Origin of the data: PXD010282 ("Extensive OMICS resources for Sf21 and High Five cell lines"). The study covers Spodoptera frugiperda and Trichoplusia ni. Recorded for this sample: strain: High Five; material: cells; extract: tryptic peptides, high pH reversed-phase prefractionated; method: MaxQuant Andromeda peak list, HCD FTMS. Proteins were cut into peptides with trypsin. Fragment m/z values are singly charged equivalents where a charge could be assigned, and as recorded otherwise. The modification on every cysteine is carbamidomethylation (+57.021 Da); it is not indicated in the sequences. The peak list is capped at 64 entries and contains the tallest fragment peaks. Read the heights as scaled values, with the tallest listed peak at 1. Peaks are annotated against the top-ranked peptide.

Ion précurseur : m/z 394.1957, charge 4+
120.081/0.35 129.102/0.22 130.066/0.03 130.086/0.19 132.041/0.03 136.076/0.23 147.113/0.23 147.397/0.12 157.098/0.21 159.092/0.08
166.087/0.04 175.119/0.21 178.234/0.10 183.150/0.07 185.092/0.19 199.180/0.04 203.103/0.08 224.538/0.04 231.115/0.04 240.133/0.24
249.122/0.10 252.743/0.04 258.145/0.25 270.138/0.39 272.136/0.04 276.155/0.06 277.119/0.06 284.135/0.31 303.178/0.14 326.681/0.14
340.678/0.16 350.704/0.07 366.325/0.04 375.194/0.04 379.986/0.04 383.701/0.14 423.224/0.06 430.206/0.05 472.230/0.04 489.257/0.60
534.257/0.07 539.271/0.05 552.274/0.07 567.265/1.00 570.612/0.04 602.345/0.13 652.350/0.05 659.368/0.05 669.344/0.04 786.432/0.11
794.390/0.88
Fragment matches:
- imm F, 120.081
- y1-H2O, 129.102
- y2-NH3++, 130.066
- y1-NH3, 130.086
- y1, 147.113
- EF-CO internal, 249.122
- y2-H2O, 258.145
- b2, 272.136
- y2, 276.155
- EF internal, 277.119
- b5++, 284.135
- b6++, 340.678
- y3, 423.224
- b4, 430.206
- y4-H2O, 534.257
- a5, 539.271
- y4, 552.274
- b5, 567.265
- b7, 794.390
Top candidate: DRTGHINVEEFEK
Confidence in the match: secure
Mass error: +0.3 ppm
Intensity explained: 52%
Source protein: Peflin isoform X1 (LOC113504495, A0A7E5WR39)
Position in protein: 232-244
Species: Trichoplusia ni
Observed mass: 1572.754 Da